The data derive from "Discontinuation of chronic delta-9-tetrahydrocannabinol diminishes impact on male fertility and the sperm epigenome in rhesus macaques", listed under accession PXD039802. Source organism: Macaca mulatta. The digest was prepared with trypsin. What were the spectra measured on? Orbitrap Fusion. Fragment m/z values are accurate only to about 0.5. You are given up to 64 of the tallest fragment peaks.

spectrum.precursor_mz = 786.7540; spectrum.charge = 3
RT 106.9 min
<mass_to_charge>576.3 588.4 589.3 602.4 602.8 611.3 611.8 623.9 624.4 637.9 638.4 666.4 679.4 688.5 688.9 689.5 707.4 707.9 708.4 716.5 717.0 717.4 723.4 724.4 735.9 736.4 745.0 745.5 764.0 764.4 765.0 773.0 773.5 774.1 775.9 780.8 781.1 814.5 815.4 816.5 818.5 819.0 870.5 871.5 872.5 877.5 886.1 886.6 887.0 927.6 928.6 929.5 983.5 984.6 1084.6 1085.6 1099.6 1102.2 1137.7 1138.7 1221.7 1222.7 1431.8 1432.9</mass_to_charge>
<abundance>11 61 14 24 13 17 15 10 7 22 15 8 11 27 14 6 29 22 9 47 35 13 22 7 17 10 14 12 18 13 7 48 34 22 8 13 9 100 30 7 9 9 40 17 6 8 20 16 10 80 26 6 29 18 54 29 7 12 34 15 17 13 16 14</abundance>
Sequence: (+304.21)-GPEPELPLHTLFFNTWR
Estimated confidence: very high
Formula: C106[13C]7H165N25[15N]2O28; Calculated monoisotopic mass: 2357.2493 Da; Error: -3.9 ppm; Backbone bonds with an ion: 10 of 16; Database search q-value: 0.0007; Neutral mass: 2357.240 Da; Termini: one end was not made by the enzyme; Order taken from the database: P2-E3, P4-E5, P7-L8, N14-R17
Peak annotations:
- y4, 576.3
- b3, 588.4
- b3 iso1, 589.3
- y9++, 611.3
- b9++, 637.9
- y16+++, 666.4
- b10-H2O++, 679.4
- b10++, 688.5
- y11++, 716.5
- y5, 723.4
- y5 iso1, 724.4
- b11-H2O++, 735.9
- b11++, 745.0
- y12++, 773.0
- precursor-H2O+++, 780.8
- b5, 814.5
- b5 iso1, 815.4
- b12++, 818.5
- y6, 870.5
- y6 iso1, 871.5
- y14++, 886.1
- b6, 927.6
- b6 iso1, 928.6
- y7, 983.5
- y7 iso1, 984.6
- y8, 1084.6
- y8 iso1, 1085.6
- b8, 1137.7
- b8 iso1, 1138.7
- y9, 1221.7
- y9 iso1, 1222.7
- y11, 1431.8
- y11 iso1, 1432.9